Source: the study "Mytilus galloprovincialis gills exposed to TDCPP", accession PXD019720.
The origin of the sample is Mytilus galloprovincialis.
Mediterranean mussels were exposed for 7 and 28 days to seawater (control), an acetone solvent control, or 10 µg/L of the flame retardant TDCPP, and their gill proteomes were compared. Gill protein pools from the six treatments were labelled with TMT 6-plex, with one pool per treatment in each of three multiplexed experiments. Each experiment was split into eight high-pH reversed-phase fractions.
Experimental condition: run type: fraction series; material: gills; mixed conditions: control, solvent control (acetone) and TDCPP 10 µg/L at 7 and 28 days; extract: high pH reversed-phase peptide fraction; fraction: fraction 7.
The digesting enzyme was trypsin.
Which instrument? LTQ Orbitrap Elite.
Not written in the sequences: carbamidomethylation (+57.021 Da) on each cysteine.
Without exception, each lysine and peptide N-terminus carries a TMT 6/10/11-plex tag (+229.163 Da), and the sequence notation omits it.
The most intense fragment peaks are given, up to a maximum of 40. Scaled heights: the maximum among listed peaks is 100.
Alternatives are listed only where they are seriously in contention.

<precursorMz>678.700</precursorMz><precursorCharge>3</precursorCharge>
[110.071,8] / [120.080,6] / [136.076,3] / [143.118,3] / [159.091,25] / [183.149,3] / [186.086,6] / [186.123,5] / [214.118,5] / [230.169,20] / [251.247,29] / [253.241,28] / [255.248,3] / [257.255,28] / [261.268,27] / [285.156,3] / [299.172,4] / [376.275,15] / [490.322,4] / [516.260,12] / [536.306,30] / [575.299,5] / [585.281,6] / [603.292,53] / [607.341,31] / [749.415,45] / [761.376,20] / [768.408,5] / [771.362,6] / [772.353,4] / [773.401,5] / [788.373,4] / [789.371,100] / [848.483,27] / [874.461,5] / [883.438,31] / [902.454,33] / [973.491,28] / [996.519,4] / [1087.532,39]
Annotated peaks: 376.275: y1; 536.306: y2; 607.341: y3; 749.415: y5; 848.483: y6; 516.260: b3; 603.292: b4; 789.371: b5; 902.454: b6; 973.491: b7; 1087.532: b8; 585.281: b4-H2O; 771.362: b5-H2O; 575.299: a4; 761.376: a5; 874.461: a6; 186.086: int. AN; 186.123: int. NV-CO; 214.118: int. NV; 285.156: int. ANV; 299.172: int. IAN; 159.091: imm(W); 230.169: whole tag
Best match: DGNSWIANVVAAACK - high, 99%
Molecular formula: C83[13C]8H146N22[15N]2O26S
Calculated monoisotopic mass: 2033.0770 Da
Explained intensity: 73%
Source protein: Uncharacterized protein (MGAL_10B001637, A0A8B6CB58)
Position in protein: 147-161
Measured neutral mass: 2033.078 Da
Order not fixed by the main ion series: D1-N3